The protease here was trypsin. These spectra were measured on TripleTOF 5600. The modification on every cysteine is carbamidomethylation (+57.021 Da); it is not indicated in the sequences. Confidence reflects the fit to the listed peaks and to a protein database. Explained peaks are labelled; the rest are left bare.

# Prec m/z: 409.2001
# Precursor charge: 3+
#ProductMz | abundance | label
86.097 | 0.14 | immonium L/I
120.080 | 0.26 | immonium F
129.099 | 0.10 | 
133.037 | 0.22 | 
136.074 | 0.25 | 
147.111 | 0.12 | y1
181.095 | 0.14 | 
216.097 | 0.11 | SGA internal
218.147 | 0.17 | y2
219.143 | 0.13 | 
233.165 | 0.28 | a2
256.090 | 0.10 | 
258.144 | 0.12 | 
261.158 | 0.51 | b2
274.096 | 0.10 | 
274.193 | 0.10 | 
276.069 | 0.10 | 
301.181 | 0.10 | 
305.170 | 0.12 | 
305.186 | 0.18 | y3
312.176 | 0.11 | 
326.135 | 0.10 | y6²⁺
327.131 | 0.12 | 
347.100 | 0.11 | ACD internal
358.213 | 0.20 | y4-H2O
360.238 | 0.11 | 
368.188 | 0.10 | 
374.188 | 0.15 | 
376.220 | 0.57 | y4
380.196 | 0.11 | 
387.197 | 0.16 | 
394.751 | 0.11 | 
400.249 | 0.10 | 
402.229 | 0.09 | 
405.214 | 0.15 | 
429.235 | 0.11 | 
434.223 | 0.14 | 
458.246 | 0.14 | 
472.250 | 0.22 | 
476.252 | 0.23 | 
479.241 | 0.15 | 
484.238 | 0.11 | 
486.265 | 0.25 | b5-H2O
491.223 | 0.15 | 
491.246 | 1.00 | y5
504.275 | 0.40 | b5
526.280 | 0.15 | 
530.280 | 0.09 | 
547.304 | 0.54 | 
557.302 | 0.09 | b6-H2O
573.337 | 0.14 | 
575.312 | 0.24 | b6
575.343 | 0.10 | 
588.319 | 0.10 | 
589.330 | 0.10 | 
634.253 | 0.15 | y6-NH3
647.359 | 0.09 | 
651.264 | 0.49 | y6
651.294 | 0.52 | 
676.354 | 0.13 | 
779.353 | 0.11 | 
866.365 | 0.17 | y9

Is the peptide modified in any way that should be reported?
No reportable modification.

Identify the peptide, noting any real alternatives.
LFVSGACDASAK
Assignment confidence: high
Not ruled out: nothing close